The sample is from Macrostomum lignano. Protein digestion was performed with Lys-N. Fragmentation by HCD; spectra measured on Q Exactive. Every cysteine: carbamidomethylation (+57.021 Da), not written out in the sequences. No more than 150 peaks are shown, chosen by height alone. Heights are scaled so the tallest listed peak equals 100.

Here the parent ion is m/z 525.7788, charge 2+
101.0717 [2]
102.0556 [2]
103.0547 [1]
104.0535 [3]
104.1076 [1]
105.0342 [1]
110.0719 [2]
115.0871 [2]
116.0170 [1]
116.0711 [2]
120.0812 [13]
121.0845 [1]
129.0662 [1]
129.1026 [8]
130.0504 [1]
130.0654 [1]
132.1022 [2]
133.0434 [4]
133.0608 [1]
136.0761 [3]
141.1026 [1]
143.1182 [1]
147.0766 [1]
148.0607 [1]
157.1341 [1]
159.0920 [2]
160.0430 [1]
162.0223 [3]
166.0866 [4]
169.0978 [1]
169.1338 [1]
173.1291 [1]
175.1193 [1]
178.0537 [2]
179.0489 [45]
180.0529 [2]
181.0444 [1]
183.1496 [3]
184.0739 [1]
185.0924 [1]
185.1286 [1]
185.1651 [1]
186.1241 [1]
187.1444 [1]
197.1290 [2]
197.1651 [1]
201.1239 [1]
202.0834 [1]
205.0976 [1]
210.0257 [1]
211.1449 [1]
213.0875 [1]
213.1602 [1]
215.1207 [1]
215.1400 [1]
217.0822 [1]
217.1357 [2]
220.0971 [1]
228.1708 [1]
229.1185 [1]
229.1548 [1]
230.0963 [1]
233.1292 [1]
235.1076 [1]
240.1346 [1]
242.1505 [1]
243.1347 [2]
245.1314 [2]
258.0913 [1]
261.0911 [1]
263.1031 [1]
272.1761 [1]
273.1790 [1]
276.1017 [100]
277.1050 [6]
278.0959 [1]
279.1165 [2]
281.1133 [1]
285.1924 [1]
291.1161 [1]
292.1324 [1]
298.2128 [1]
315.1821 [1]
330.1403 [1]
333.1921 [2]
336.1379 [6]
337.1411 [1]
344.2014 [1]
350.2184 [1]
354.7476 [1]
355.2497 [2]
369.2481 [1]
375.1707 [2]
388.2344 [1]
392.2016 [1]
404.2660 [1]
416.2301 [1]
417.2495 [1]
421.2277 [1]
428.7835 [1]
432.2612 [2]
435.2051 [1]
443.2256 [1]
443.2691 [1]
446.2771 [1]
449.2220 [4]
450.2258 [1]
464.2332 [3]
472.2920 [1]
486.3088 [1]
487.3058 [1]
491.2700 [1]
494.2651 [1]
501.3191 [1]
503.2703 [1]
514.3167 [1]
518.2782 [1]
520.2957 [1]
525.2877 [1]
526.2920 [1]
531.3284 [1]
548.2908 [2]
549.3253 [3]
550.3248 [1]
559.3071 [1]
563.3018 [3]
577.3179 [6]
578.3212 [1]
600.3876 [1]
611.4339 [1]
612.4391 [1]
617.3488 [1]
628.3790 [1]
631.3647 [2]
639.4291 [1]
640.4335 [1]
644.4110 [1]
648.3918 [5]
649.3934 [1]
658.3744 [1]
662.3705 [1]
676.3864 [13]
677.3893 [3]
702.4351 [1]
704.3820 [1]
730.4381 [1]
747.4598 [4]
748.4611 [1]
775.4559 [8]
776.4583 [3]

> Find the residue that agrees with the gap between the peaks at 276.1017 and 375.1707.
Observed difference: 99.0690. Matching residue: valine (V). Residue mass: 99.0684.

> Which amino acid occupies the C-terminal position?
C, cysteine.

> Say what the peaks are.
y2 (276.1017), y1 (179.0489), b6 (676.3864), Imm-F (120.0812), b7 (775.4559), y2 isotope (277.1050), int GFM (336.1379), b5 (577.3179), a6 (648.3918), int GFML (449.2220), Imm-C(cam) (133.0434), a7 (747.4598), a5 (549.3253), b6 isotope (677.3893), b4 (464.2332), b7 isotope (776.4583), Imm-M (104.0535), y3 (375.1707), b3 (333.1921), int VP (197.1290), int ML (245.1314), y1 isotope (180.0529), int FM (279.1165), int ML-28 (217.1357), int VP-28 (169.1338), int FML (392.2016), a6 isotope (649.3934), b6-18 (658.3744), Imm-F isotope (121.0845), b7(2+) (388.2344), b5 isotope (578.3212), int MLV (344.2014), b3-18 (315.1821), int GF (205.0976), int FMLV (491.2700), int LV (213.1602), int LV-28 (185.1651), b2 (186.1241), b5-18 (559.3071), a5 isotope (550.3248), int GFML isotope (450.2258), a7 isotope (748.4611), int GFM isotope (337.1411), b2-17 (169.0978), y2-18 (258.0913), int MLVV (443.2691)

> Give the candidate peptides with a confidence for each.
KGFMLVVPC
Probability correct: 99%
Could also be: none

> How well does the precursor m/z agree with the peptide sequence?
The theoretical m/z is 525.7774, which gives an error of +2.7 ppm.

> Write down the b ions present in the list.
b2, b3, b4, b5, b6 and b7.